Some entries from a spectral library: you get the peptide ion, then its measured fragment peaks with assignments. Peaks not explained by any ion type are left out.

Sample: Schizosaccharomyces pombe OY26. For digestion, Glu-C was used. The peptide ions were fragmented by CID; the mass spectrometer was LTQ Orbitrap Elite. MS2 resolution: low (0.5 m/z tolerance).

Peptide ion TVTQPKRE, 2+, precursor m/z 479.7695
173.09=0.277[a2] 201.08=0.129[b2]
284.19=0.024[b3-H2O] 302.13=0.053[b3]
304.17=0.054[y2] 320.37=0.102[y5-H2O++]
379.75=0.525[y6++] 412.23=0.063[b4-H2O]
415.30=0.117[y3-NH3] 529.37=1.000[y4]
530.35=0.262[y4 isotope] 639.39=0.039[y5-H2O]
657.38=0.136[y5] 658.39=0.042[y5 isotope]
740.41=0.022[y6-H2O] 741.42=0.034[y6-NH3]
758.41=0.637[y6] 759.40=0.249[y6 isotope]
Chance of being right: 0.99

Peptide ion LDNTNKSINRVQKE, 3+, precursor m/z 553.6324
201.04=0.041[a2] 276.09=0.081[y2]
477.83=0.540[y12+++] 487.53=0.136[y8++]
504.69=0.144[b13+++] 516.22=0.346[y13+++]
608.59=0.151[y10++] 659.16=0.304[y5]
660.24=0.032[y5 isotope] 683.86=0.099[b12-NH3++ or b12-H2O++]
692.31=0.139[b12++] 706.87=0.101[y12-H2O++]
716.25=1.000[y12++] 756.81=0.723[b13++]
773.27=0.187[y6 or b7]
Chance of being right: 0.99